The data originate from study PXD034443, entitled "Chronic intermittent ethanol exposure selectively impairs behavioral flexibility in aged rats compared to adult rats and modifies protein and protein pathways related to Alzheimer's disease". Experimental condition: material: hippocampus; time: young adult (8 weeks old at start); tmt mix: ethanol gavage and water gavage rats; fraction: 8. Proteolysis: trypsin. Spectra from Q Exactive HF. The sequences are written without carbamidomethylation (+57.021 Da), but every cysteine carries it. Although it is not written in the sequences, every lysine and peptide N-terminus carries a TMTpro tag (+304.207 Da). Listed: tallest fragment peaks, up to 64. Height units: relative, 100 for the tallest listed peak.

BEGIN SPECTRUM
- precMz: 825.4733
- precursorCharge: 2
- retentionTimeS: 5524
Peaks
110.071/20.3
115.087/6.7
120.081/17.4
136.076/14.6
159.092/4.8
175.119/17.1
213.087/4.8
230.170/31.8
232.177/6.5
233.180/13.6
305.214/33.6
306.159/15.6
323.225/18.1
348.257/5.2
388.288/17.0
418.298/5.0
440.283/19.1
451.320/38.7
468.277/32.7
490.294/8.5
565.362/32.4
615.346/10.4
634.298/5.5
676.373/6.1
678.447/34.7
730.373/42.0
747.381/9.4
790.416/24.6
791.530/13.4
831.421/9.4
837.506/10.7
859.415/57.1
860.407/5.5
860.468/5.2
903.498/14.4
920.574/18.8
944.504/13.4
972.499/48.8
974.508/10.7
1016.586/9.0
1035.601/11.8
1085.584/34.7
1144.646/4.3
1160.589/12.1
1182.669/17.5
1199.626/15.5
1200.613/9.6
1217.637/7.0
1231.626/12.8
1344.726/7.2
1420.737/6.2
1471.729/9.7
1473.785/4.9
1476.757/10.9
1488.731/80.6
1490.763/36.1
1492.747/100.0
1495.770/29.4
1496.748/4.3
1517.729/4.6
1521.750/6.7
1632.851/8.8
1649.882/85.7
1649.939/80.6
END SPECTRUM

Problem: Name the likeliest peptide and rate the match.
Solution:
1. YFDEILNK (99%)

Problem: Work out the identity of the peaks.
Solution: 1649.939 precursor, 859.415 b4, 972.499 b5, 730.373 b3, 451.320 y1, 678.447 y3, 1085.584 b6, 305.214 intact tag, 468.277 b1, 565.362 y2, 440.283 a1, 920.574 y5, 1182.669 y7, 120.081 F immonium, 1199.626 b7, 136.076 Y immonium, 791.530 y4, 944.504 a5, 1035.601 y6, 615.346 b2, 831.421 a4

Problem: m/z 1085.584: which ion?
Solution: That's b6 at m/z 1085.584, in other words the first 6 residues (YFDEIL), charge 1+.

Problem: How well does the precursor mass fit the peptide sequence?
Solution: The calculated m/z is 825.4734, so the error is -0.1 ppm.